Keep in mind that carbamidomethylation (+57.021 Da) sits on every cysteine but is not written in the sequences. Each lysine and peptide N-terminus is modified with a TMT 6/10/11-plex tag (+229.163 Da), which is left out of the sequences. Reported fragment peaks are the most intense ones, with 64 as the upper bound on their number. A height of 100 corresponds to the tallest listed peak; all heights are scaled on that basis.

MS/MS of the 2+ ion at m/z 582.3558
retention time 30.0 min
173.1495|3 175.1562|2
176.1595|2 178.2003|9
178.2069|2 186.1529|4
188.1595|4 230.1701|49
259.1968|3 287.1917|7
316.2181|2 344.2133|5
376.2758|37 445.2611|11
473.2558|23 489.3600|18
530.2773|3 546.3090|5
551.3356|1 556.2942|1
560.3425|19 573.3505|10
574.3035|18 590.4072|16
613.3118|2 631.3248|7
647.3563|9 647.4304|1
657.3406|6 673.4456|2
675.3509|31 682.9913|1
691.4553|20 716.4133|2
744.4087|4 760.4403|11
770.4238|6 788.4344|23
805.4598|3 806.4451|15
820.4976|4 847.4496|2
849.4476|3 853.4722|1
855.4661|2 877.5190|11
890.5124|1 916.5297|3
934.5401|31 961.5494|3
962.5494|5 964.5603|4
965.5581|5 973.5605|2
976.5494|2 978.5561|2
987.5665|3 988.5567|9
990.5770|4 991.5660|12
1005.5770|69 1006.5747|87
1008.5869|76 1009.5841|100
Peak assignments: 376.2758 is y1 +K, 489.3600 is y2 +L, 590.4072 is y3 +T, 691.4553 is y4 +T, 820.4976 is y5 +E, 877.5190 is y6 +G, 287.1917 is b1 +G, 344.2133 is b2 +G, 473.2558 is b3 +E, 574.3035 is b4 +T, 675.3509 is b5 +T, 788.4344 is b6 +L, 673.4456 is y4-H2O, 556.2942 is b4-H2O, 657.3406 is b5-H2O, 770.4238 is b6-H2O, 259.1968 is a1, 316.2181 is a2, 445.2611 is a3, 546.3090 is a4, 647.3563 is a5, 760.4403 is a6, 573.3505 is precursor-H2O++, 230.1701 is tag ion
Peptide candidates:
  GGETTLK (very high, 99%)
Modifications: only the fixed ones
Molecular formula: C45[13C]8H92N10[15N]2O16
Precursor mass error: +0.6 ppm
Explained intensity: 39%
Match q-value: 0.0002
Source protein: Protein NDRG2 (Ndrg2, Q9QYG0)
Protein positions: 248-254
Organism: Mus musculus

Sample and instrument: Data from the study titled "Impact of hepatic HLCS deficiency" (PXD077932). The sample derives from Mus musculus. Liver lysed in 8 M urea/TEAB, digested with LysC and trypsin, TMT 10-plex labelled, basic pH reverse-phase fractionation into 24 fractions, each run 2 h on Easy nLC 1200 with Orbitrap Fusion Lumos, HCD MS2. Sample conditions: run type: fraction series; material: liver; genotype: Hlcs floxed; time: 24 h fasted; tmt mix: eGFP-injected control and iCre-injected Hlcs liver knockout; fraction: 13. The digestion used trypsin. The peptide ions were fragmented by HCD; the mass spectrometer was Orbitrap Fusion Lumos.